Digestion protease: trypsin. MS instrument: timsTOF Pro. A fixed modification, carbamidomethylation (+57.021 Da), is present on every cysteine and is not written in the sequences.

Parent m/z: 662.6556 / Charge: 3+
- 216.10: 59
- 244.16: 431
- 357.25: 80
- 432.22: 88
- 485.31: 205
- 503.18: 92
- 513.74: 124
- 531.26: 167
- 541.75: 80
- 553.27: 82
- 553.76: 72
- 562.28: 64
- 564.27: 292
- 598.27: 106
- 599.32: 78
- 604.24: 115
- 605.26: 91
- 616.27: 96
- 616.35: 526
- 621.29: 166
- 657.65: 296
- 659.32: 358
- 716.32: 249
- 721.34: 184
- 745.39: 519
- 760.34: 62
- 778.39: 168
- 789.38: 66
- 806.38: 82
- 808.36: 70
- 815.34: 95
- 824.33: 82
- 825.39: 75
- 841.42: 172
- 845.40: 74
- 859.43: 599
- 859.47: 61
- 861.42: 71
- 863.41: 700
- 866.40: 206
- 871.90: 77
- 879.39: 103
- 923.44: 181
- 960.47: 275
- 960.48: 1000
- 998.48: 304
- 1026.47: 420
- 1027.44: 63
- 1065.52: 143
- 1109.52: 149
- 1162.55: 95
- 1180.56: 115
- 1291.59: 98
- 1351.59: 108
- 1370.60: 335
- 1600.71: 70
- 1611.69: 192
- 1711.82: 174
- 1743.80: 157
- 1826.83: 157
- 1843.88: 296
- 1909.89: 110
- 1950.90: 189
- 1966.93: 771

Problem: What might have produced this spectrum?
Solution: AAMKEQFGYTNEMQIPK (99%)

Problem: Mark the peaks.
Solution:
216.10	TN internal
244.16	y2
357.25	y3
485.31	y4
513.74	b9++
531.26	b5
553.27	y9-H2O++
553.76	y9-NH3++
562.28	y9++
564.27	b10++
599.32	y5-NH3
616.35	y5
621.29	b11++
659.32	b6
745.39	y6
778.39	a7
806.38	b7
815.34	b14++
841.42	y7-H2O
845.40	b8-H2O
859.43	y7
863.41	b8
871.90	b15++
960.48	y8
998.48	a9
1026.47	b9
1109.52	b10-H2O
1162.55	y10-H2O
1180.56	y10
1370.60	b12
1611.69	b14-H2O
1826.83	y15-NH3
1843.88	y15

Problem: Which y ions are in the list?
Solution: y2, y3, y4, y5, y6, y7, y8, y9, y10 and y15.

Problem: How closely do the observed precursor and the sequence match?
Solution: Taking 662.6535 as the calculated m/z, the error equals +3.2 ppm.

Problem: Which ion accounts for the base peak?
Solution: m/z 960.48 is due to y8, that is, the last 8 residues (TNEMQIPK), charge 1+.